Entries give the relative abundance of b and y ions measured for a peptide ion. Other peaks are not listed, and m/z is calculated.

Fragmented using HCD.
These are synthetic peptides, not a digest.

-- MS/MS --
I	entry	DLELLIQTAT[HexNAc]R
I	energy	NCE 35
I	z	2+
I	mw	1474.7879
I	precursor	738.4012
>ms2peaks
175.119 25 y1+
229.118 73 b2+
358.161 100 b3+
471.245 64 b4+
479.246 5 y2+
550.283 7 y3+
584.329 34 b5+
651.331 13 y4+
697.413 9 b6+
779.389 29 y5+
892.473 54 y6+
926.519 1 b8+
1005.557 36 y7+
1118.642 16 y8+
1247.684 5 y9+

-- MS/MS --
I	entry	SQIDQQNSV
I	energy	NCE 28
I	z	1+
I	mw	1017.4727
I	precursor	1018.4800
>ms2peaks
205.118 7 y2+
216.098 100 b2+
319.161 5 y3+
329.182 46 b3+
444.209 41 b4+
447.220 42 y4+
572.267 64 b5+
575.278 24 y5+
690.305 18 y6+
700.326 92 b6+
803.389 23 y7+
814.369 41 b7+
901.401 39 b8+

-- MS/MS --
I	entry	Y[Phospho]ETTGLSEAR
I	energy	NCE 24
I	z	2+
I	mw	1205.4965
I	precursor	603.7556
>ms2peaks
175.119 6 y1+
246.156 14 y2+
367.196 1 y7++
373.080 69 b2+
375.199 12 y3+
417.719 8 y8++
462.231 71 y4+
474.127 25 b3+
575.175 5 b4+
575.315 16 y5+
632.196 6 b5+
632.336 81 y6+
733.384 65 y7+
745.280 13 b6+
832.312 1 b7+
834.432 100 y8+
963.474 3 y9+
1032.392 1 b9+

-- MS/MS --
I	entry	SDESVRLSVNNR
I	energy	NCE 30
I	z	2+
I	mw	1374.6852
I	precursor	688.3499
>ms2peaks
175.119 6 y1+
203.066 2 b2+
289.162 2 y2+
332.109 1 b3+
403.205 2 y3+
479.283 2 y8++
522.799 21 y9++
587.320 100 y10++
589.305 6 y5+
674.310 5 b6+
702.389 6 y6+
973.495 2 b9+
1087.538 2 b10+
1201.581 6 b11+

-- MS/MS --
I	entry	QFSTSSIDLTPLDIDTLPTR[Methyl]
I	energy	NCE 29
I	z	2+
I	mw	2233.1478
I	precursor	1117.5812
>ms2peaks
189.135 1 y1+
276.134 9 b2+
363.166 6 b3+
387.235 21 y3+
464.214 2 b4+
500.319 3 y4+
601.367 9 y5+
829.478 15 y7+
866.389 6 b8+
944.505 7 y8+
979.473 2 b9+
1057.589 2 y9+
1080.521 4 b10+
1154.642 100 y10+
1255.689 38 y11+
1368.773 13 y12+
1483.800 23 y13+
1596.884 5 y14+
1683.916 3 y15+
1770.948 4 y16+

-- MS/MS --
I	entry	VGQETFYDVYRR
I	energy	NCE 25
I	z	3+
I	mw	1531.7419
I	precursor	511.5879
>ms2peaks
157.097 7 b2+
285.156 4 b3+
297.180 2 y4++
414.198 1 b4+
436.225 4 y6++
509.759 6 y7++
560.283 19 y8++
593.352 1 y4+
624.804 33 y9++
679.822 2 b11++
688.833 24 y10++
717.344 100 y11++

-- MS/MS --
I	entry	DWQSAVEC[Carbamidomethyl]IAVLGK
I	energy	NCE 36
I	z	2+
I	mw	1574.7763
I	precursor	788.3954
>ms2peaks
147.113 33 y1+
204.134 97 y2+
302.114 100 b2+
317.218 96 y3+
416.287 46 y4+
430.172 29 b3+
487.324 56 y5+
517.204 11 b4+
588.241 8 b5+
600.408 16 y6+
687.310 7 b6+
760.439 27 y7+
889.481 49 y8+
988.550 35 y9+
1059.587 21 y10+
1146.619 36 y11+
1274.677 6 y12+

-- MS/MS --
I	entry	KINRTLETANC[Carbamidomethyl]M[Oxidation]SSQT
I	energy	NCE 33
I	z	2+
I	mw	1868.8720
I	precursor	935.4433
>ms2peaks
242.186 10 b2+
248.124 32 y2+
335.156 8 y3+
422.188 9 y4+
512.330 22 b4+
571.320 17 b10++
613.378 13 b5+
651.335 41 b11++
724.853 23 b12++
726.462 45 b6+
729.254 8 y6+
768.369 22 b13++
811.885 31 b14++
843.297 8 y7+
855.505 100 b7+
871.396 13 y15++
875.914 38 b15++
956.552 26 b8+
1027.589 43 b9+
1141.632 55 b10+
1301.663 11 b11+
1448.698 8 b12+